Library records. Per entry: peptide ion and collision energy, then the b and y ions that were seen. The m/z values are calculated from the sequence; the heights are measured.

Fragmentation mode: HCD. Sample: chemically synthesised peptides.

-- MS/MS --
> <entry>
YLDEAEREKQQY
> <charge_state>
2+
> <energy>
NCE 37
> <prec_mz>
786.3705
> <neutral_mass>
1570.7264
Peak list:
> 182.081 240 <y1>
> 277.155 340 <b2>
> 310.140 100 <y2>
> 392.182 310 <b3>
> 521.224 40 <b4>
> 566.293 70 <y4>
> 590.783 30 <y9++>
> 631.804 190 <b10++>
> 648.297 40 <y10++>
> 695.833 30 <b11++>
> 704.839 40 <y11++>
> 721.304 30 <b6>
> 851.437 210 <y6>
> 877.405 120 <b7>
> 980.480 200 <y7>
> 1006.448 130 <b8>
> 1051.517 420 <y8>
> 1134.543 500 <b9>
> 1180.559 380 <y9>
> 1262.601 180 <b10>
> 1295.586 999 <y10>
> 1408.670 170 <y11>

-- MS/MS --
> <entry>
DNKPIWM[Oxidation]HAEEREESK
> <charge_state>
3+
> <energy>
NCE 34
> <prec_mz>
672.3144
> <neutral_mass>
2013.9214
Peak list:
> 147.113 263 <y1>
> 230.077 110 <b2>
> 234.145 296 <y2>
> 358.172 165 <b3>
> 363.187 55 <y3>
> 389.190 33 <y6++>
> 455.225 33 <b4>
> 489.230 55 <y8++>
> 492.230 33 <y4>
> 519.745 22 <b8++>
> 557.760 263 <y9++>
> 568.309 44 <b5>
> 631.278 121 <y10++>
> 648.331 143 <y5>
> 684.306 55 <b11++>
> 724.317 340 <y11++>
> 777.374 230 <y6>
> 780.859 143 <y12++>
> 829.386 999 <y13++>
> 893.433 55 <y14++>
> 906.416 274 <y7>
> 977.453 450 <y8>
> 1114.512 351 <y9>
> 1261.548 44 <y10>

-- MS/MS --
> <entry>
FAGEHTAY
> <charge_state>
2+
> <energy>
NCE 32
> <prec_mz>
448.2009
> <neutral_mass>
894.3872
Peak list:
> 182.081 999 <y1>
> 219.113 460 <b2>
> 253.118 60 <y2>
> 271.622 70 <b5++>
> 491.225 300 <y4>
> 542.236 90 <b5>
> 643.283 70 <b6>
> 677.289 440 <y6>
> 748.326 559 <y7>

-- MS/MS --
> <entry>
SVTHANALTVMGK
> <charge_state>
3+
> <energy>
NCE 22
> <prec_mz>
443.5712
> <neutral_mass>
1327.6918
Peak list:
> 147.113 20 <y1>
> 187.108 160 <b2>
> 204.134 140 <y2>
> 217.625 30 <y4++>
> 268.149 80 <y5++>
> 305.651 30 <b6++>
> 324.691 30 <y6++>
> 335.175 300 <y3>
> 341.169 100 <b7++>
> 397.711 30 <b8++>
> 425.214 20 <b4>
> 434.243 280 <y4>
> 448.235 60 <b9++>
> 496.251 30 <b5>
> 521.279 50 <y10++>
> 535.291 999 <y5>
> 563.290 170 <b11++>
> 571.803 879 <y11++>
> 610.294 100 <b6>
> 621.337 50 <y12++>
> 648.375 120 <y6>
> 681.331 749 <b7>
> 719.412 30 <y7>
> 794.416 90 <b8>
> 833.455 30 <y8>
> 895.463 20 <b9>
> 904.492 100 <y9>

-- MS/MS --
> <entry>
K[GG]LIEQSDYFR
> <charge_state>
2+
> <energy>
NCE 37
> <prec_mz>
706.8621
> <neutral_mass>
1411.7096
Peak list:
> 175.119 220 <y1>
> 322.187 70 <y2>
> 356.229 70 <b2>
> 469.313 130 <b3>
> 485.251 420 <y3>
> 687.310 200 <y5>
> 815.368 320 <y6>
> 944.411 689 <y7>
> 1057.495 999 <y8>
> 1170.579 310 <y9>

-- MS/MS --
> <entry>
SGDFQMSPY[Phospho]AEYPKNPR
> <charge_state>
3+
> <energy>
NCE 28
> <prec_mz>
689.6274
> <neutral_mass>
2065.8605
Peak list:
> 145.061 50 <b2>
> 175.119 10 <y1>
> 260.088 340 <b3>
> 272.172 110 <y2>
> 386.215 40 <y3>
> 387.716 30 <y6++>
> 407.156 80 <b4>
> 535.215 80 <b5>
> 609.271 30 <y9++>
> 611.362 320 <y5>
> 657.798 999 <y10++>
> 666.255 50 <b6>
> 701.314 859 <y11++>
> 753.287 10 <b7>
> 766.834 360 <y12++>
> 774.426 110 <y6>
> 830.863 10 <y13++>
> 903.468 60 <y7>
> 974.505 60 <y8>
> 1217.535 30 <y9>
> 1314.588 80 <y10>
> 1401.620 10 <y11>